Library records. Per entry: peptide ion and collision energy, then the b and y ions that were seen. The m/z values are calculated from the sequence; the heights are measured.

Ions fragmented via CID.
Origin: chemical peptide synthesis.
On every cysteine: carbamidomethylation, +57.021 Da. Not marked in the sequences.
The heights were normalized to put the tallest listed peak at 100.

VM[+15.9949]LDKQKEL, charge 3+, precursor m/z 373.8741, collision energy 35
132.102 3 y1+
195.123 1 y3++
247.111 12 b2+
259.153 4 y4++
261.145 3 y2+
302.162 1 b5++
323.200 18 y5++
360.195 3 b3+
366.191 1 b6++
380.714 5 y6++
389.239 4 y3+
430.239 4 b7++
437.256 100 y7++
475.222 7 b4+
494.760 16 b8++
510.773 70 y8++
517.298 4 y4+
603.317 1 b5+
645.393 1 y5+
731.376 1 b6+
760.420 2 y6+
859.471 1 b7+
873.504 1 y7+

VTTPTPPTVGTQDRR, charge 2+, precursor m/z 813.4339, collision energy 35
302.171 1 b3+
331.220 22 y2+
399.224 1 b4+
446.247 2 y3+
500.271 1 b5+
515.275 2 y9++
563.802 23 y10++
574.306 1 y4+
597.324 3 b6+
614.326 4 y11++
662.852 23 y12++
675.353 4 y5+
694.377 1 b7+
713.376 14 y13++
726.378 2 b14++
732.375 6 y6+
763.900 12 y14++
795.425 100 b8+
831.443 2 y7+
894.493 5 b9+
932.491 1 y8+
951.515 2 b10+
1029.544 1 y9+
1052.562 1 b11+
1126.596 5 y10+
1180.621 1 b12+
1227.644 1 y11+
1295.648 11 b13+
1324.697 2 y12+
1425.745 1 y13+
1451.749 5 b14+
1526.792 1 y14+

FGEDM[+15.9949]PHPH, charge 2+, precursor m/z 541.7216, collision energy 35
156.077 2 y1+
205.097 23 b2+
244.124 1 y4++
253.130 49 y2+
317.642 3 y5++
334.140 17 b3+
375.155 5 y6++
390.188 13 y3+
415.661 1 b7++
439.677 20 y7++
449.167 59 b4+
464.187 3 b8++
468.187 58 y8++
487.241 100 y4+
596.202 30 b5+
634.277 66 y5+
693.255 1 b6+
749.304 61 y6+
830.314 54 b7+
878.346 22 y7+
927.367 5 b8+
935.368 23 y8+